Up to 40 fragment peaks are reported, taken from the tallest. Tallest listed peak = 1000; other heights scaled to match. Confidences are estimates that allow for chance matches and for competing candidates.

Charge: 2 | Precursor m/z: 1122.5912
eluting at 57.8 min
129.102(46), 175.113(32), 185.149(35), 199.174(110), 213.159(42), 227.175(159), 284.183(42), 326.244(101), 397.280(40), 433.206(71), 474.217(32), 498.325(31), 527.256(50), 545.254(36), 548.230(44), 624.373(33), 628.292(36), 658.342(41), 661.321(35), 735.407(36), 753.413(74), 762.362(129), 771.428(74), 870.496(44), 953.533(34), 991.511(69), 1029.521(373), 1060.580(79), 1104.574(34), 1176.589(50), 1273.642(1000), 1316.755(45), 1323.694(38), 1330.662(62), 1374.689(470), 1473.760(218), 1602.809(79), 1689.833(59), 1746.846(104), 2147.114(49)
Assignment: IIVATGSEVTPFPGITIDEER, 0.99
Formula: C100H162N24O34
Monoisotopic mass: 2243.1685 Da
Bond coverage: 15 of 20
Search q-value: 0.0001
Observed mass: 2243.168 Da
Interpreted peaks:
m/z 1273.642: y11
m/z 1374.689: y12
m/z 1029.521: y9
m/z 1473.760: y13
m/z 227.175: b2
m/z 762.362: y6
m/z 1746.846: y16
m/z 326.244: b3
m/z 1602.809: y14
m/z 771.428: b8
m/z 753.413: b8-H2O
m/z 433.206: y3
m/z 1689.833: y15
m/z 1176.589: y10
m/z 548.230: y4
m/z 870.496: b9
m/z 213.159: internal IV
m/z 397.280: b4
m/z 661.321: y5
m/z 953.533: b10-H2O
m/z 624.373: b7-H2O
m/z 498.325: b5

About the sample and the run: The peptides come from proteins digested with trypsin.